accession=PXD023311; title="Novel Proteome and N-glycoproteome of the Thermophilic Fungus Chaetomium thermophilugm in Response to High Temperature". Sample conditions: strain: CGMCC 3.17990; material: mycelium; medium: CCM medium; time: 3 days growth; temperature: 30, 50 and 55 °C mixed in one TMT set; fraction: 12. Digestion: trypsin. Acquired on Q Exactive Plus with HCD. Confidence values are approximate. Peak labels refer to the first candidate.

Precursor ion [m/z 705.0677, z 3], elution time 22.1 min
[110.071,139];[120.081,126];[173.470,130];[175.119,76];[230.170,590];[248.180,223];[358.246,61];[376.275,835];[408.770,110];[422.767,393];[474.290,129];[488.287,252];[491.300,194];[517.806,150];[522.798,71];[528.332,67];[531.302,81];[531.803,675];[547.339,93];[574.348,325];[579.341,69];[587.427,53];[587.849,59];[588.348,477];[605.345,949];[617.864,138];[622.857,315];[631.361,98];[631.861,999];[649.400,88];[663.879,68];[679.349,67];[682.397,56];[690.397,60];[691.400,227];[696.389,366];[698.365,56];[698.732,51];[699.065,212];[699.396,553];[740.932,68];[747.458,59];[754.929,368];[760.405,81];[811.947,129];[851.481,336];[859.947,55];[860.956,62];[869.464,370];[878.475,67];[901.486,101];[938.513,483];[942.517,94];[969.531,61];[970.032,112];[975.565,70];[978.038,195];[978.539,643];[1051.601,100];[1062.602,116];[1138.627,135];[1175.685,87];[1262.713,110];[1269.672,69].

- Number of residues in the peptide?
  The peptide is 12 residues long.

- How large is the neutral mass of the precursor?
  2112.181 Da; that is (m/z − 1.00728) times 3.

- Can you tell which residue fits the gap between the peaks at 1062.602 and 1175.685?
  It works out to 113.083, which fits leucine or isoleucine (L/I) (residue mass 113.084).

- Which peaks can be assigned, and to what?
  120.081 = immonium F | 230.170 = cleaved tag | 358.246 = b2^2 | 376.275 = y1 | 422.767 = b3^2 | 488.287 = b4^2 | 491.300 = y2 | 522.798 = b5-18^2 | 531.803 = b5^2 | 579.341 = b6-18^2 | 587.427 = b1 | 588.348 = b6^2 | 605.345 = y3 | 622.857 = b7-18^2 | 631.861 = b7^2 | 696.389 = b8-18^2 | 699.065 = precursor-18^3 | 699.396 = precursor-17^3 | 754.929 = b9^2 | 811.947 = b10^2 | 851.481 = y5 | 860.956 = b11-17^2 | 869.464 = b11^2 | 938.513 = y6 | 975.565 = b4 | 1051.601 = y7 | 1062.602 = b5 | 1138.627 = y8 | 1175.685 = b6 | 1262.713 = b7 | 1269.672 = y9

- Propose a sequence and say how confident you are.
  (tmt)-K(tmt)QEMSLSFVNDK(tmt) (prob. 0.99)

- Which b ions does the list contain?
  b1, b2, b3, b4, b5, b6, b7, b9, b10 and b11.